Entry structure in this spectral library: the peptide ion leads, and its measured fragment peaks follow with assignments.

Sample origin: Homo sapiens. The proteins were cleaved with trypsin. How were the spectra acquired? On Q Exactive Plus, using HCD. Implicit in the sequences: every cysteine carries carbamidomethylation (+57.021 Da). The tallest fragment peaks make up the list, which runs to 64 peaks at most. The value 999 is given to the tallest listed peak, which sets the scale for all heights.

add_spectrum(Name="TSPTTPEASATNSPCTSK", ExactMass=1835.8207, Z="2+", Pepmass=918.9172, mz_values=np.array([1349.921, 1349.598, 1331.598, 1123.495, 1052.465, 965.434, 900.446, 894.400, 855.435, 854.463, 824.879, 776.350, 758.329, 754.347, 716.821, 679.306, 675.302, 641.281, 640.276, 639.274, 623.265, 622.267, 609.249, 592.275, 591.239, 581.261, 571.271, 564.229, 558.243, 540.230, 539.236, 473.239, 470.226, 458.188, 457.188, 456.196, 452.215, 446.188, 439.176, 438.183, 416.216, 369.177, 329.181, 310.176, 310.141, 304.114, 300.155, 298.140, 282.144, 268.128, 264.135, 234.146, 227.102, 204.086, 199.107, 185.092, 181.097, 171.113, 147.113, 138.055, 136.076, 129.102, 102.054, 102.048]), intensity_values=np.array([69, 999, 68, 212, 147, 139, 350, 163, 65, 67, 156, 119, 76, 89, 107, 140, 173, 163, 112, 78, 233, 172, 101, 275, 79, 68, 88, 67, 91, 69, 73, 221, 144, 166, 144, 104, 144, 124, 75, 69, 67, 104, 267, 106, 67, 65, 85, 67, 569, 73, 258, 67, 94, 85, 255, 77, 275, 65, 173, 111, 84, 115, 119, 76]), annotation=["", "y13", "y13-H2O", "y11", "y10", "y9", "", "y8", "", "", "y16^2", "y15^2", "", "", "y14-H2O^2", "y6", "y13^2", "", "", "", "", "", "", "y5", "", "", "", "", "", "", "", "", "b5-H2O", "", "", "", "", "", "", "", "", "b4-H2O", "", "", "", "", "int PTT", "int PEA", "int PTT-H2O", "b3-H2O", "", "y2", "", "", "", "", "", "", "y1", "", "", "y1-H2O", "E immonium", ""])
P(correct): 99%